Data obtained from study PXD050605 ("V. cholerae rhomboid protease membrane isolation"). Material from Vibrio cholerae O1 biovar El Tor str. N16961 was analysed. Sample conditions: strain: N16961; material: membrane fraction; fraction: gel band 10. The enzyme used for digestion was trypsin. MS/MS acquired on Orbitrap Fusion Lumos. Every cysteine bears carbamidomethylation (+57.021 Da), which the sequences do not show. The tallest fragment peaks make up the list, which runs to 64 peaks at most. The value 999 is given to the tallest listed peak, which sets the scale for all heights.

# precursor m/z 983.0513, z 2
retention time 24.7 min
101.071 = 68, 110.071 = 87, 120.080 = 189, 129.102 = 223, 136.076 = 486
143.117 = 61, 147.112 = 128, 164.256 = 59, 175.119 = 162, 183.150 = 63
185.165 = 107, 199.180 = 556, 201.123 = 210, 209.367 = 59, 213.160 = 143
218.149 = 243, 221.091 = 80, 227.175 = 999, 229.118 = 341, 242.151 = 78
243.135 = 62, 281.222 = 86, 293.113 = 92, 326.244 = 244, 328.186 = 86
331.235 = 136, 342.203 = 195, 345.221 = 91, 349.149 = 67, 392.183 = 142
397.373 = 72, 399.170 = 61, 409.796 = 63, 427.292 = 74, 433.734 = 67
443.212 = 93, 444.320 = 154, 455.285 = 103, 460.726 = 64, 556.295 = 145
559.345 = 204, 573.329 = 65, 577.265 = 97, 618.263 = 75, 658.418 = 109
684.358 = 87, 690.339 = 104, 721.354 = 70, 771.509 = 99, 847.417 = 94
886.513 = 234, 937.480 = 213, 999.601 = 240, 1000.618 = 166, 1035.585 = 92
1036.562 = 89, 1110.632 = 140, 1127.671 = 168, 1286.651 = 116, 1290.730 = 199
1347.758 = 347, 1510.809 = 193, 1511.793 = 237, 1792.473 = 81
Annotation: Q immonium at 101.071, y1-H2O at 129.102, Y immonium at 136.076, y1 at 147.112, LV-CO internal at 185.165, a2 at 199.180, y2-NH3 at 201.123, LV internal at 213.160, y2 at 218.149, YG internal at 221.091, b2 at 227.175, VE internal at 229.118, QL internal at 242.151, EY internal at 293.113, b3 at 326.244, DLV internal at 328.186, y3 at 331.235, LVE internal at 342.203, GYQ internal at 349.149, VEY internal at 392.183, y4-NH3 at 427.292, DLVD internal at 443.212, y4 at 444.320, b4 at 455.285, y5 at 559.345, y6 at 658.418, y7 at 771.509, y8 at 886.513, y9 at 999.601, y10-NH3 at 1110.632, y10 at 1127.671, y11 at 1290.730, y12 at 1347.758, y13 at 1510.809
Plausible peptides:
1) ILVEYGYQLDLVDLIAK (very strong)
Modified residues: none
Molecular formula: C93H149N19O27
Theoretical neutral mass: 1964.0870 Da
Precursor mass error: +0.5 ppm
Intensity explained: 70%
Bonds covered: 15 of 16
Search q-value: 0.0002
Species: Vibrio cholerae